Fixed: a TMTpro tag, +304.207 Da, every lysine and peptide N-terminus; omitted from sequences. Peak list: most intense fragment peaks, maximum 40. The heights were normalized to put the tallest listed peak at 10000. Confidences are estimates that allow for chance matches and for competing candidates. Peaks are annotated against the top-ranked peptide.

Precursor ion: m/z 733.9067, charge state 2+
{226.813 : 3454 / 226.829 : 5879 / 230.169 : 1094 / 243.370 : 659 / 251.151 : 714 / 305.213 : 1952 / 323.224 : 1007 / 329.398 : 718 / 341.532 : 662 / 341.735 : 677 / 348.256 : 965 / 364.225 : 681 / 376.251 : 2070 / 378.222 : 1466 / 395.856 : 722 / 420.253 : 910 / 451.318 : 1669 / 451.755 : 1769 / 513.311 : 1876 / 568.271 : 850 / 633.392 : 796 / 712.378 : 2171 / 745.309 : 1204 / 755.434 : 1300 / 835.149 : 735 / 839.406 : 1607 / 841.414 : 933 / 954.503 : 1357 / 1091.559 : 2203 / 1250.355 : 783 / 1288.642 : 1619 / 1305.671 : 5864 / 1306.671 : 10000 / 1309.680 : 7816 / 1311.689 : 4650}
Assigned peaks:
  712.378 y5
  841.414 y6
  954.503 y7
  1091.559 y8
  376.251 b1
  513.311 b2
  755.434 b4
  378.222 b4++
  451.755 b5++
  348.256 a1
  305.213 tag ion
Peptide: AHLEFYLNR
Posterior probability: 99%
Molecular formula: C62[13C]7H104N16[15N]2O17 | Theoretical neutral mass: 1465.8002 Da | Mass error: -0.9 ppm | Bond coverage: 5 of 8 | Source protein: TPM domain-containing protein (Bd1209, Q6MNN5) | Position in protein: 115-123 | Neutral mass: 1465.799 Da | Order not fixed by the main ion series: Y6-R9

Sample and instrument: Sample species: Bdellovibrio bacteriovorus HD100. Sample conditions: strain: HD100 and K-12 MG1655; material: cell pellet; genotype: wild type; medium: Ca/HEPES buffer. Protease: trypsin. Analysis was carried out on Orbitrap Fusion Lumos.